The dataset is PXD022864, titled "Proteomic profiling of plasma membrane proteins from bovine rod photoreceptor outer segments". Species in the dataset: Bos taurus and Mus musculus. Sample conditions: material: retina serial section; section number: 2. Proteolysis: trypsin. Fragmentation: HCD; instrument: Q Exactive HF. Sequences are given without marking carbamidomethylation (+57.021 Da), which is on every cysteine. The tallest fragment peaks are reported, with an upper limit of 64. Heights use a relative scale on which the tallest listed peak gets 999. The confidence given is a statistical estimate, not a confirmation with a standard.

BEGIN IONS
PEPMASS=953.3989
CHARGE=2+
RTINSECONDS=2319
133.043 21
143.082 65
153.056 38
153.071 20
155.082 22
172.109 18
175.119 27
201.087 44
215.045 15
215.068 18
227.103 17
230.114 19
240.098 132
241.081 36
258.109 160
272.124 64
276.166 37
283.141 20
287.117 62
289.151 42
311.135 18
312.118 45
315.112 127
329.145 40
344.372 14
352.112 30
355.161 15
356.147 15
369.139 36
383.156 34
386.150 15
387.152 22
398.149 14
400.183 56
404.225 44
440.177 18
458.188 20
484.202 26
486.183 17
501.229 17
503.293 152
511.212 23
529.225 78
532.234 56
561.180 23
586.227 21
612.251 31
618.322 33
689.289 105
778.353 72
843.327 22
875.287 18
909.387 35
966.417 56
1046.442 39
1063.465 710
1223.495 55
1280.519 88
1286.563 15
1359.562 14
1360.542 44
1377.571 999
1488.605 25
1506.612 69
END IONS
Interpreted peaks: imm C(cam) (133.04); b2 (143.08); int(PG) (155.08); y1 (175.12); int(AE) (201.09); int(EP) (227.10); int(QT) (230.11); int(EQ-H2O) (240.10); int(EQ) (258.11); b3 (272.12); y2 (276.17); int(AEQ-H2O) (311.14); int(PGC) (315.11); int(AEQ) (329.15); int(QEP) (355.16); int(EQE-H2O) (369.14); b4-NH3 (383.16); int(EQE) (387.15); b4 (400.18); y3 (404.23); int(AEQE) (458.19); int(EQEP) (484.20); a5 (501.23); y4 (503.29); b5-H2O (511.21); b5 (529.23); y9++ (532.23); int(PGMCD) (561.18); y10++ (612.25); y5 (618.32); y12++ (689.29); y6 (778.35); b8 (843.33); y7 (909.39); y8 (966.42); y9-NH3 (1046.44); y9 (1063.47); y10 (1223.50); y11 (1280.52); y12-H2O (1359.56); y12-NH3 (1360.54); y12 (1377.57); y13-H2O (1488.61); y13 (1506.61)
What it could be:
1. AAEQEPGCPGMCDVQTR, probability 0.99
Formula: C74H120N24O29S3
Monoisotopic mass: 1904.7815 Da
Bonds covered: 15 of 16
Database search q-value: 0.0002
Neutral mass: 1904.783 Da
Order taken from the database: none